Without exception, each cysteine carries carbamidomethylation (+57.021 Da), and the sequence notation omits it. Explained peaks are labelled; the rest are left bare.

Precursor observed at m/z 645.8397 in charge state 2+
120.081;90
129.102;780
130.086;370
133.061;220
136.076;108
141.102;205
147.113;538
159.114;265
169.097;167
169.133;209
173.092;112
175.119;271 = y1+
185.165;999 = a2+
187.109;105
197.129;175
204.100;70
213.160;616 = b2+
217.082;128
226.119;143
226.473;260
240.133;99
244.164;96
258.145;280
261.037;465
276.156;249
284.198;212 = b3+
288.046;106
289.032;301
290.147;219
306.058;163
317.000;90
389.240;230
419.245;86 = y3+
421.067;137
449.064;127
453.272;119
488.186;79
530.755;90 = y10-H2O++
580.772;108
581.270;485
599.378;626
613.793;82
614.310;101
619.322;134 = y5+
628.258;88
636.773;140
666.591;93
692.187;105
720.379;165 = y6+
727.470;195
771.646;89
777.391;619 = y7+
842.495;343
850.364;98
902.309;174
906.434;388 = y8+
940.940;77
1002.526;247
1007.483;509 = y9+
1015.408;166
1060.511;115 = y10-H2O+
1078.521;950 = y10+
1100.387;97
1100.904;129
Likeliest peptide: VLATEGTAEMLR - confident
Formula: C54H95N15O19S | Explained intensity: 34% | Cleavages seen: 8 of 11 | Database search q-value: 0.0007 | Observed mass: 1289.665 Da | Residues whose order the peaks leave open: V1-L2, A8-E9, M10-L11

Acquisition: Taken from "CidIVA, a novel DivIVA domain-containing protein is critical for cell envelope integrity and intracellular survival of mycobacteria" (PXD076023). Recorded for this sample: organism: Mycobacterium smegmatis; material: cell lysate immunoprecipitate; treatment: anti-FLAG pull-down; time: 12 h growth. Proteins were proteolysed with trypsin. Spectra were acquired by HCD fragmentation; the instrument was orbitrap.